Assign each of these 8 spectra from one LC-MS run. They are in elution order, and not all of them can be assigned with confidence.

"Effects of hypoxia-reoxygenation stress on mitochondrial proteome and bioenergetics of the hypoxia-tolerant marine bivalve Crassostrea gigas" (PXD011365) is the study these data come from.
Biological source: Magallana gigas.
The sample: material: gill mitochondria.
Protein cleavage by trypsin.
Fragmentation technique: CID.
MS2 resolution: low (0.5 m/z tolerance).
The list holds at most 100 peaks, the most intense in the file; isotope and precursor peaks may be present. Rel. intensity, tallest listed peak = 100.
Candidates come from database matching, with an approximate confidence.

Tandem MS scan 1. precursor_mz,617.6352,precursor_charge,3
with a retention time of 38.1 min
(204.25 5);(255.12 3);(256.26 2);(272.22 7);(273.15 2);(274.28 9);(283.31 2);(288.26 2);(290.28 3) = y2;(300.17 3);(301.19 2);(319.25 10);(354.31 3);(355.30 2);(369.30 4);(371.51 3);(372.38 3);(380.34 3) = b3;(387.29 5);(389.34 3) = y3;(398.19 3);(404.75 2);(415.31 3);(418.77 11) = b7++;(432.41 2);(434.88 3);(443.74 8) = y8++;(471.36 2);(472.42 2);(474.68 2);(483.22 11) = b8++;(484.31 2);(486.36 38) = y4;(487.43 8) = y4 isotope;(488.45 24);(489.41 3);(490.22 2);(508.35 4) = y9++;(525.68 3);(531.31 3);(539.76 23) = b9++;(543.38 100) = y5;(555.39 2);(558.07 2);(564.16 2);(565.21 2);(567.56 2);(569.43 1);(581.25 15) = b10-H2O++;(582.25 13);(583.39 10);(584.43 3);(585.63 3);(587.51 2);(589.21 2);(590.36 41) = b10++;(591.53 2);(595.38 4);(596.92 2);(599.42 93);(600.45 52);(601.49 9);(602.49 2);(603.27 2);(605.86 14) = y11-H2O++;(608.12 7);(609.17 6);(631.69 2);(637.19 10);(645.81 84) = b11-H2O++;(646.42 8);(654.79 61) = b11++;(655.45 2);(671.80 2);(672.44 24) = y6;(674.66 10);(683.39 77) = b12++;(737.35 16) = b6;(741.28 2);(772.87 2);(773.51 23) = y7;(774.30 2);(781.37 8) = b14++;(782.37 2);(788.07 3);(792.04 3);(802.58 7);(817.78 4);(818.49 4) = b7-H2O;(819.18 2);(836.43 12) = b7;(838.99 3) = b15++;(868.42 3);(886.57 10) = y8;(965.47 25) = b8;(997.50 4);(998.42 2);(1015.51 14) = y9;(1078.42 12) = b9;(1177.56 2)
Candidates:
1. HLEENNVEITEGPVDR - 0.99
Mods: none
Elemental formula: C77H123N23O30
Precursor mass error: +1.7 ppm
Matched intensity: 61%
Measured neutral mass: 1849.884 Da
Order not fixed by the main ion series: H1-E3, E4-N6

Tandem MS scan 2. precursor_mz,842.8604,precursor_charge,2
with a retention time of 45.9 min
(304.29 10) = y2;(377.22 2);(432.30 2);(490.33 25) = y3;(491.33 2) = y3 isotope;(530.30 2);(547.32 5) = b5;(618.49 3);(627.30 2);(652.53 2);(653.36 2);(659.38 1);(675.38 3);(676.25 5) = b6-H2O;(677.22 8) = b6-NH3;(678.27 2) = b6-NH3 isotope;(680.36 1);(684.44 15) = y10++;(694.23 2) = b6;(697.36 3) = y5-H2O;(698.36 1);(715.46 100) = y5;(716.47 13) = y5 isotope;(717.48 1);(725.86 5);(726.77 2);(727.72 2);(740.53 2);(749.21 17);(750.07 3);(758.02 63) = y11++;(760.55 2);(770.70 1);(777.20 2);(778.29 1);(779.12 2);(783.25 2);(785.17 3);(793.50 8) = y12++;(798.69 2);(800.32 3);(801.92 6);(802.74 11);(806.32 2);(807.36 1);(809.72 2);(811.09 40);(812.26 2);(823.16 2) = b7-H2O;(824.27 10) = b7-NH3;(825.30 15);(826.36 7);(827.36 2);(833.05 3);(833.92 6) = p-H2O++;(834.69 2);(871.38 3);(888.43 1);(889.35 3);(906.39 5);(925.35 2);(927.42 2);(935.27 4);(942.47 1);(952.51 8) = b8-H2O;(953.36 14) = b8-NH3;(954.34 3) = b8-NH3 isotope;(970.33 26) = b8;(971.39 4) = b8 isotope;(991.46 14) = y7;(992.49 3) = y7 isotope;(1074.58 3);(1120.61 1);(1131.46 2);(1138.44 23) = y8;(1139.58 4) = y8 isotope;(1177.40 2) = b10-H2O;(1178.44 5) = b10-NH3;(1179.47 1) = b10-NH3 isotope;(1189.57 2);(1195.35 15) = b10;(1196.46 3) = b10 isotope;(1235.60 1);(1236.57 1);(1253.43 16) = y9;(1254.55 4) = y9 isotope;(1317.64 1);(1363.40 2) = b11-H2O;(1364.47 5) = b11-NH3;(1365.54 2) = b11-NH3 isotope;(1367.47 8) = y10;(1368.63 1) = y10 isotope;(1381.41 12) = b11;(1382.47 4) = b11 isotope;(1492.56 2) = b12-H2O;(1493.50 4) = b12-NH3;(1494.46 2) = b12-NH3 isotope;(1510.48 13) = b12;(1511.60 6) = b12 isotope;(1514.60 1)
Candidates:
1. VAFNDM[+15.9949]M[+15.9949]EPQWER - 0.99
Mods: oxidation on M6 and oxidation on M7
Elemental formula: C72H105N19O24S2
Precursor mass error: +2.4 ppm
Matched intensity: 71%
Measured neutral mass: 1683.706 Da
Order not fixed by the main ion series: M7-E8, P9-Q10

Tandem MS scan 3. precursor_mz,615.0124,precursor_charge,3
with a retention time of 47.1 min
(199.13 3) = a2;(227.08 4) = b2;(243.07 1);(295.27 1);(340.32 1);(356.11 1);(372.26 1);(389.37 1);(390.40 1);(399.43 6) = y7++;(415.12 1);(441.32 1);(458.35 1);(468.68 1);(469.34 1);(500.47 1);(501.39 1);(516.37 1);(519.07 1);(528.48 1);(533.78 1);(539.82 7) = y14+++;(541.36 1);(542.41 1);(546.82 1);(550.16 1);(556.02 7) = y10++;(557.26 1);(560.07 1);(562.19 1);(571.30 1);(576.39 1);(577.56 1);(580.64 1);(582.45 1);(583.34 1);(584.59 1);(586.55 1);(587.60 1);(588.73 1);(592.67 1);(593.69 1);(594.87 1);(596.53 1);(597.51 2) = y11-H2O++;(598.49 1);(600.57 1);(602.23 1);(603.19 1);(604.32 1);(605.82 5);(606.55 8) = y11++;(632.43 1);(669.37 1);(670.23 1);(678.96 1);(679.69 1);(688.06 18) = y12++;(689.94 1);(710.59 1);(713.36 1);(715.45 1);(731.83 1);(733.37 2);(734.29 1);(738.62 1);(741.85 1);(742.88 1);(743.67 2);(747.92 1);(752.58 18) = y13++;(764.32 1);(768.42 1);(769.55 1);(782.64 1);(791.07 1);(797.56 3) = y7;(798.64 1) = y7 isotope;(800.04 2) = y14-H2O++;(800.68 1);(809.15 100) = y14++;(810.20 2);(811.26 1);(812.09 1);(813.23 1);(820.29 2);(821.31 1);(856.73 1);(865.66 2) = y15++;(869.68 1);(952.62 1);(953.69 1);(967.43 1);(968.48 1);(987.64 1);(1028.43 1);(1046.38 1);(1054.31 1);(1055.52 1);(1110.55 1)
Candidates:
1. IIIEYTPTDPSIKPQK - 0.90
Mods: none
Elemental formula: C85H139N19O26
Precursor mass error: +0.8 ppm
Matched intensity: 76%
Measured neutral mass: 1842.015 Da
Order not fixed by the main ion series: P7-D9, P10-K16

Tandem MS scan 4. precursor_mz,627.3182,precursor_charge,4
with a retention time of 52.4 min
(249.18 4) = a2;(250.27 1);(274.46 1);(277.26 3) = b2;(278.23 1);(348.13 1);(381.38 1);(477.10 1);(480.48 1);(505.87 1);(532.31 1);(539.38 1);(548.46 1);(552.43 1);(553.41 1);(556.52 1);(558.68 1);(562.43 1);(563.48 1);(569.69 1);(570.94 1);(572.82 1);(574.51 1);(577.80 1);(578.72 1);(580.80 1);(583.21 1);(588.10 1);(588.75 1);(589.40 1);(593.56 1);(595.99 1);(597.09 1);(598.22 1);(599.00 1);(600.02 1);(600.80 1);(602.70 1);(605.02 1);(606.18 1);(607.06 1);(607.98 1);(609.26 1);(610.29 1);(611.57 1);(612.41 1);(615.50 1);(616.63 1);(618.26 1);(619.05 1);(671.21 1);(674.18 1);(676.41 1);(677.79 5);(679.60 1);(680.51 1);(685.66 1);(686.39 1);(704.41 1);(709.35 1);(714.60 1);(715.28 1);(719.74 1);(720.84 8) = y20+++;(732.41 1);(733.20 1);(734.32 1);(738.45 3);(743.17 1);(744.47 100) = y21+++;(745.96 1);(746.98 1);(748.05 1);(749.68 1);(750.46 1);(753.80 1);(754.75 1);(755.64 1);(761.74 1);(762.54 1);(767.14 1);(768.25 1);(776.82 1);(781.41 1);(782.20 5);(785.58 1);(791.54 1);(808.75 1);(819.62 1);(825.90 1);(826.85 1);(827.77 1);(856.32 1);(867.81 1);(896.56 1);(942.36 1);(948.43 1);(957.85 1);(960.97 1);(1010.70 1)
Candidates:
1. YLAEFATGTDRKDAAESSLVAYK - 0.60
Measured neutral mass: 2505.244 Da

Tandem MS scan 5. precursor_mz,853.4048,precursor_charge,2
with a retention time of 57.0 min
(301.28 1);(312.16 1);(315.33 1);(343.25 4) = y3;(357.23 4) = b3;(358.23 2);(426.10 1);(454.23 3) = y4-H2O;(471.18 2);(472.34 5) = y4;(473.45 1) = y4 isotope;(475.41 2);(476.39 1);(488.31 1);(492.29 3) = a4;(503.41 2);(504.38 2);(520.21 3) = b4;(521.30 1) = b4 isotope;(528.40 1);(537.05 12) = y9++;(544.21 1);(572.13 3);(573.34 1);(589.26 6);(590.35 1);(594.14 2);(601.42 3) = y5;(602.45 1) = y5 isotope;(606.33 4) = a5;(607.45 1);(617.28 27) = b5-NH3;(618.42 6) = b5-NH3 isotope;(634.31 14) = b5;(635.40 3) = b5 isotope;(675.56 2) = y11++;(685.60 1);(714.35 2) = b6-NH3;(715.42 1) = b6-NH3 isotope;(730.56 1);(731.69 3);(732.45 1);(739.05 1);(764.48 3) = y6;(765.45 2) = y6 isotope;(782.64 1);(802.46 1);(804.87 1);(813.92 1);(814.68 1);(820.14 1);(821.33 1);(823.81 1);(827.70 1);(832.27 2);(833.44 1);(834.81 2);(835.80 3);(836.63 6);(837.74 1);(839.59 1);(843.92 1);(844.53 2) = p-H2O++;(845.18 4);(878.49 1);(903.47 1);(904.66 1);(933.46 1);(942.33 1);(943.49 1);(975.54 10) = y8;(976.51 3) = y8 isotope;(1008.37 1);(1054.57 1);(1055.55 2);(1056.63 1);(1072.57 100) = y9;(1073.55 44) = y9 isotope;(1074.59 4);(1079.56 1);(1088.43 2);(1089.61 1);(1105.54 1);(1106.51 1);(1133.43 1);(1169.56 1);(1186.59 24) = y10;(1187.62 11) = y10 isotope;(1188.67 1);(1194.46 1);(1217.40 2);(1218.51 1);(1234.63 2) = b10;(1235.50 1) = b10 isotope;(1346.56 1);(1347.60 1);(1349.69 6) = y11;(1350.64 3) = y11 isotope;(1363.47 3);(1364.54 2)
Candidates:
1. WGLYNPPNYEEPAR - 0.99
Mods: none
Elemental formula: C79H108N20O23
Precursor mass error: +3.2 ppm
Matched intensity: 75%
Measured neutral mass: 1704.795 Da
Order not fixed by the main ion series: W1-L3, P7-N8, P12-R14

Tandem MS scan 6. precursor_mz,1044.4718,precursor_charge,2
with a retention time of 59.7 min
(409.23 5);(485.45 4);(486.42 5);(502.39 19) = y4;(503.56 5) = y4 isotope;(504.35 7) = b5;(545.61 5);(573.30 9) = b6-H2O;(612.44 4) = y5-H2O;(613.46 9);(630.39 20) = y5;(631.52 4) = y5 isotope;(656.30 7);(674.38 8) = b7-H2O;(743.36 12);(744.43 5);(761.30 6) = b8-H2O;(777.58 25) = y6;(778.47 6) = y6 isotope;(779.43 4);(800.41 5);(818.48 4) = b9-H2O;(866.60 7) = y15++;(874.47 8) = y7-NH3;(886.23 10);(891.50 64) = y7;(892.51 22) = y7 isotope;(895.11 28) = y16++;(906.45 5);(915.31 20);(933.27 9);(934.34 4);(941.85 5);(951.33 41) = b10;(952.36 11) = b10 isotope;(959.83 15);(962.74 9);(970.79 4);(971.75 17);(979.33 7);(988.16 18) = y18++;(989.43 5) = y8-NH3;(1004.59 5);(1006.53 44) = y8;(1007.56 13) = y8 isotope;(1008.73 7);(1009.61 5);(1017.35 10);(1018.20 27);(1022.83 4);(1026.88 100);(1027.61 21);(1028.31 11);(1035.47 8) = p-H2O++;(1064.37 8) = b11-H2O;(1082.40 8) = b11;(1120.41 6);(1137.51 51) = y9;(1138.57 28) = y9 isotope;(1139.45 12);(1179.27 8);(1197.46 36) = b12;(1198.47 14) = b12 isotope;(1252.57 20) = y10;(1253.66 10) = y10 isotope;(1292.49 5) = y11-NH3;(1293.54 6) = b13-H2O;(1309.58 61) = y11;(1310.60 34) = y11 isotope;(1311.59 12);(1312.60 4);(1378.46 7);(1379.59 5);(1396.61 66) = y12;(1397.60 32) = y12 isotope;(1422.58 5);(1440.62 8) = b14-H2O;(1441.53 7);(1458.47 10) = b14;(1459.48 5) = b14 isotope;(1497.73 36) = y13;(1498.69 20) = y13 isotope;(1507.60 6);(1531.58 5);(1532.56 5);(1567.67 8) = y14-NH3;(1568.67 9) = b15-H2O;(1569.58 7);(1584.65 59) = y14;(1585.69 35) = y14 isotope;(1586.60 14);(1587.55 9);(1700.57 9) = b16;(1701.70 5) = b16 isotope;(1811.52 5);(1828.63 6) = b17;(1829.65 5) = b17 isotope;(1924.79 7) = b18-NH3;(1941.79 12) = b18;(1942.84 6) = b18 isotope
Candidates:
1. IGEGFSTSGDMDNFQNQLK - 0.99
Mods: none
Elemental formula: C88H134N24O33S
Precursor mass error: +1.2 ppm
Matched intensity: 68%
Measured neutral mass: 2086.929 Da
Order not fixed by the main ion series: G2-E3

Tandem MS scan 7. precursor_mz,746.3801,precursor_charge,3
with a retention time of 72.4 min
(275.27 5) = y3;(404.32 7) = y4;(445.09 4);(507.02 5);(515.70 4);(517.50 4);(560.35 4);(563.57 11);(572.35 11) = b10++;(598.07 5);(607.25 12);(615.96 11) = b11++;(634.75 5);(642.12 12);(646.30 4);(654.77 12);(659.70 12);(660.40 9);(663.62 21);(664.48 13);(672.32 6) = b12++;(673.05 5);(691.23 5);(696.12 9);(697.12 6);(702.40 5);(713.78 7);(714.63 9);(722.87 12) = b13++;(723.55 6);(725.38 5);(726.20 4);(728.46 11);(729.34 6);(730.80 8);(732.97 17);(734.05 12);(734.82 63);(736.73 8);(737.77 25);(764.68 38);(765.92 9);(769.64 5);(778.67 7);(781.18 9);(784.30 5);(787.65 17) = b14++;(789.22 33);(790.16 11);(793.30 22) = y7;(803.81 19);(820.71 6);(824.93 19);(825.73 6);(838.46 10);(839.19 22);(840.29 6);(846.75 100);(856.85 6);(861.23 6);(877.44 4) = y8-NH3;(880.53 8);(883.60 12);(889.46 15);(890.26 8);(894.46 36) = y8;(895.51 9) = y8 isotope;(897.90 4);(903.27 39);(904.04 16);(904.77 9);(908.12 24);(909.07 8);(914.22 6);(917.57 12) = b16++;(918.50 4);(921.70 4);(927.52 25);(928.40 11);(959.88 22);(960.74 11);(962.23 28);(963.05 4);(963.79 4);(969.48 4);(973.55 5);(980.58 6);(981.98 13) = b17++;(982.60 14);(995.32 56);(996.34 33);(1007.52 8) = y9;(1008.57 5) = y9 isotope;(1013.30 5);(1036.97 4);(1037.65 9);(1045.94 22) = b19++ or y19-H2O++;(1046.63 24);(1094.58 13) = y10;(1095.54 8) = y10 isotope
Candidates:
1. QMDKNLDGQLSLTEFIEGAK - 0.90
Mods: none
Elemental formula: C96H157N25O34S
Precursor mass error: +6.2 ppm
Matched intensity: 17%
Measured neutral mass: 2236.118 Da
Order not fixed by the main ion series: Q1-L10, F15-I16, G18-K20

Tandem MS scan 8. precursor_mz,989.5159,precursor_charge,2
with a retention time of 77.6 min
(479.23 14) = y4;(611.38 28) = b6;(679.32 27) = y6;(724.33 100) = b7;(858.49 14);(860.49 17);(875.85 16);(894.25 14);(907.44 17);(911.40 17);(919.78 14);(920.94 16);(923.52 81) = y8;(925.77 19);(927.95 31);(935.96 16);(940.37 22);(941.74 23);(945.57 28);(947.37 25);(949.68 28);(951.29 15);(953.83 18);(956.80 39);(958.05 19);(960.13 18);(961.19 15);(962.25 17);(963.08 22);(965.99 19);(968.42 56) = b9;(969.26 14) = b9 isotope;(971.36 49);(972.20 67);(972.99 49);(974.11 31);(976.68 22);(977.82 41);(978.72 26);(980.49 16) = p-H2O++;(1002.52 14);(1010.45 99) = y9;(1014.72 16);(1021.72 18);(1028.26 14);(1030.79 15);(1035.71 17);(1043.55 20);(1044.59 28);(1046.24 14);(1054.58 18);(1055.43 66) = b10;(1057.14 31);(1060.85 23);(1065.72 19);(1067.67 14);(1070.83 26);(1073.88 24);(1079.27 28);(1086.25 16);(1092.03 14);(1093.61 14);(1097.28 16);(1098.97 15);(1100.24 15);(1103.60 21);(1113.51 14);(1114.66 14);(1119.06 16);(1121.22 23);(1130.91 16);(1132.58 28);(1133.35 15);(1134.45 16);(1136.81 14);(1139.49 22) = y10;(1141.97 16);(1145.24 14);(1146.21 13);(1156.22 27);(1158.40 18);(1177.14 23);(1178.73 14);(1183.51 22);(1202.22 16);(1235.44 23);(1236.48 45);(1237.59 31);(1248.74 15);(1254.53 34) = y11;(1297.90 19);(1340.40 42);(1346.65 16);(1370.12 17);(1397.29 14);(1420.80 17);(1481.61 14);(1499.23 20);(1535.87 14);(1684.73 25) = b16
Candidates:
1. [+42.0106]-ATVLIAIDESPFAENAFK - 0.90
Mods: acetylation on the N-terminus
Elemental formula: C91H140N20O29
Precursor mass error: +3.9 ppm
Matched intensity: 24%
Measured neutral mass: 1977.017 Da
Order not fixed by the main ion series: A1-A6, P11-F12, A13-E14, N15-A16, F17-K18